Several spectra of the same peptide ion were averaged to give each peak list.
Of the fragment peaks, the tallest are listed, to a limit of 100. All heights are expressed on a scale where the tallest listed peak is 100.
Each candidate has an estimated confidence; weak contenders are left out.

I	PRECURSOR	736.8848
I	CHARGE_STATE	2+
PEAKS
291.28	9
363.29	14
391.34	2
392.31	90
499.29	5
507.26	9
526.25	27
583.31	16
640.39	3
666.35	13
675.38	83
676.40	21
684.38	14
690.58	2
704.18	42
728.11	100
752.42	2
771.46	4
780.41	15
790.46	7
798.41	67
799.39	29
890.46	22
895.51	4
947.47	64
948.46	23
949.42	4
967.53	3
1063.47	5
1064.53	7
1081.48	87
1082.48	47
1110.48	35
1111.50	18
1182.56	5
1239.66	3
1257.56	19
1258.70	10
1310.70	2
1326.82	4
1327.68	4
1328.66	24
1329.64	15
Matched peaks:
mz,ion
291.28,y1
392.31,y2
507.26,y3
675.38,y5
890.46,y7
947.47,y8
1110.48,y9
1257.56,y10
363.29,b2
526.25,b3
583.31,b4
684.38,b5
798.41,b6
895.51,b7
1081.48,b9
1182.56,b10
771.46,y6-H2O
1239.66,y10-H2O
666.35,b5-H2O
780.41,b6-H2O
1063.47,b9-H2O
1064.53,b9-NH3
728.11,precursor-H2O++
676.40,y5 13C
799.39,b6 13C
1082.48,b9 13C
1111.50,y9 13C
1258.70,y10 13C
Best match: [iTRAQ4plex]-AFYGTNPADTK[iTRAQ4plex]
Assignment confidence: very high, 99%
PTMs: an iTRAQ 4-plex tag on the N-terminus and an iTRAQ 4-plex tag on K11
Theoretical neutral mass: 1471.7551 Da
From protein: Allene oxide synthase, chloroplastic (CYP74A, Q96242)
Species: Arabidopsis thaliana
Order not shown by the fragments: none

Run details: The sample was prepared from Arabidopsis thaliana. Fragmented using CID. The fragment scans are low resolution (about ±0.5 m/z).